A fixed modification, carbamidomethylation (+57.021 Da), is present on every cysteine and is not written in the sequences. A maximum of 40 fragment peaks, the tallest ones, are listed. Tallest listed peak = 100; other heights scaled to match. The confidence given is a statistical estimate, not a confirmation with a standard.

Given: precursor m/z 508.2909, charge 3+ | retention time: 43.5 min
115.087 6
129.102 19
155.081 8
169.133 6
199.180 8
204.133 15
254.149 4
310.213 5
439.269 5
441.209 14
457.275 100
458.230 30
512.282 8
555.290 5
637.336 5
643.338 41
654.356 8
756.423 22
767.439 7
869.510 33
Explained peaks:
204.13: y2
457.28: y5
643.34: y7
756.42: y8
869.51: y9
458.23: b4
555.29: b5
654.36: b6
767.44: b7
129.10: y1-H2O
441.21: b4-NH3
637.34: b6-NH3
155.08: PG internal
254.15: PGV internal
310.21: PVL internal
Possible sequences:
  TKNNPVLIGEPGVGK | 99%
Chemical formula: C67H115N19O21; Calculated monoisotopic mass: 1521.8515 Da; Precursor mass error: -0.4 ppm; Order not shown by the fragments: T1-N4, G9-E10, P11-V13, G14-K15

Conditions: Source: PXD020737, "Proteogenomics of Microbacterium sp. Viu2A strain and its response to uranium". Taxonomy: Microbacterium sp. The proteins were cleaved with trypsin. The measurements were made on Q Exactive HF.